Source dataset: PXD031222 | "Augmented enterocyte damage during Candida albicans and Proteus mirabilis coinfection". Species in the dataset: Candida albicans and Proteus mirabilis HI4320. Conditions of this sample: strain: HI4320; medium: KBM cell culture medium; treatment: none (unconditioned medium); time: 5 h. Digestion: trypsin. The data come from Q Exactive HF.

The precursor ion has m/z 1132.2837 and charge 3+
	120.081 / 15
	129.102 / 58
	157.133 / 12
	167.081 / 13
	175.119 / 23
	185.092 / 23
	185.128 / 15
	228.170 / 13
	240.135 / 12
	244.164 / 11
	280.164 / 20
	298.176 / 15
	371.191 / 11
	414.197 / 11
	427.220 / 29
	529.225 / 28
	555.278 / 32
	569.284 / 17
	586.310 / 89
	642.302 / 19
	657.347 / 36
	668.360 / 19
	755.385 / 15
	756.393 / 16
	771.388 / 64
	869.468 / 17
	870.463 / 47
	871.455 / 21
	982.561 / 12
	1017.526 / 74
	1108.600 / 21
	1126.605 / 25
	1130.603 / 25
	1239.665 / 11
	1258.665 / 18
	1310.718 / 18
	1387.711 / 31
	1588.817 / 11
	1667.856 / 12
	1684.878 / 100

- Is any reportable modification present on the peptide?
  No, none to report.

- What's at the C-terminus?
  It is arginine (R).

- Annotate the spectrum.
    175.119 y1 +R
  586.310 y5
  657.347 y6 +A
  771.388 y7 +N
  870.463 y8 +V
  1017.526 y9 +F
  1130.603 y10 +I
  1258.665 y11 +Q
  1387.711 y12 +E
  1684.878 y15 +PSI
  228.170 b2 +KV
  756.393 b7
  869.468 b8 +I
  982.561 b9 +L
  1126.605 b11 +GS
  1310.718 b13 +IA
  569.284 y5-NH3
  427.220 y8-NH3++
  1667.856 y15-NH3
  1108.600 b11-H2O
  157.133 internal IA-CO
  167.081 internal PS-H2O
  185.092 internal PS
  185.128 internal IA
  240.135 internal APA
  280.164 internal VPT-H2O
  298.176 internal VPT
  371.191 internal IEQ
  414.197 internal PTNT
  529.225 internal PTNTD
  555.278 internal PSIEQ
  668.360 internal PSIEQI
  120.081 imm. F

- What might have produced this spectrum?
  KVPTNTDILGSIALSSLPSIEQIFVNAPAGWR
Probability correct: 0.99